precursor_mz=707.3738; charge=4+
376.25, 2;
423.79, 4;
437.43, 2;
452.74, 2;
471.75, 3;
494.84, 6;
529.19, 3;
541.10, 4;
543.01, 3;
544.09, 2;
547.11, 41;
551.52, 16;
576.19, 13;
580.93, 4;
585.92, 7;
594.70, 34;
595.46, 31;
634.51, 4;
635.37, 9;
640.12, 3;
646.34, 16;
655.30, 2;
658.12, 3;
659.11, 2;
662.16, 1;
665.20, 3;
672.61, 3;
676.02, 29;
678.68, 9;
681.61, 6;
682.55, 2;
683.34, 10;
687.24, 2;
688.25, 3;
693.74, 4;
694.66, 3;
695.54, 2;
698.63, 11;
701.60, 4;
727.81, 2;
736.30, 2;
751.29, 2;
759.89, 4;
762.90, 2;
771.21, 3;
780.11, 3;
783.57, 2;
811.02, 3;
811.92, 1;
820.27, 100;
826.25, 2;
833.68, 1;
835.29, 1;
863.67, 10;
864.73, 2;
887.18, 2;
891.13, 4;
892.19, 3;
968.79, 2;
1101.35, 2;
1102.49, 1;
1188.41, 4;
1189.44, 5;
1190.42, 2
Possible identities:
  [TMT6plex]-TESVTSGPLSPEGSPSK[TMT6plex]S[Phospho]PSK[TMT6plex] [weak, 55%]
  [TMT6plex]-TESVTSGPLSPEGSPSK[TMT6plex]SPS[Phospho]K[TMT6plex] [very weak, 25%]
  [TMT6plex]-TESVTSGPLS[Phospho]PEGSPSK[TMT6plex]SPSK[TMT6plex] [very weak, 10%]
Positional isomers that this scan does not fully resolve.
Measured neutral mass: 2825.466 Da
Ion assignments for the first candidate:
376.25: y1
529.19: b3-H2O
547.11: b3
551.52: b9++
576.19: y12+++
594.70: b10++
646.34: b4
678.68: y8++
683.34: p-H3PO4++++
698.63: b12-H2O++
736.30: b13++
820.27: y11++
863.67: y12++
1188.41: b10

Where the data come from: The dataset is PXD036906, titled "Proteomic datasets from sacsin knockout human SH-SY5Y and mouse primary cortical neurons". Material from Mus musculus was analysed. The study asks how loss of sacsin, the protein mutated in the inherited cerebellar ataxia ARSACS, causes cellular deficits. Sacsin knockout and wild type human SH-SY5Y cells and mouse primary cortical neurons were profiled by proteome, phosphoproteome, kinome and surfaceome analyses. The single run here is a TMT-multiplexed primary neuron proteome search result that combines both genotypes. Protease for the digest: trypsin. Fragmentation used: CID. MS2 resolution: low (0.5 m/z tolerance).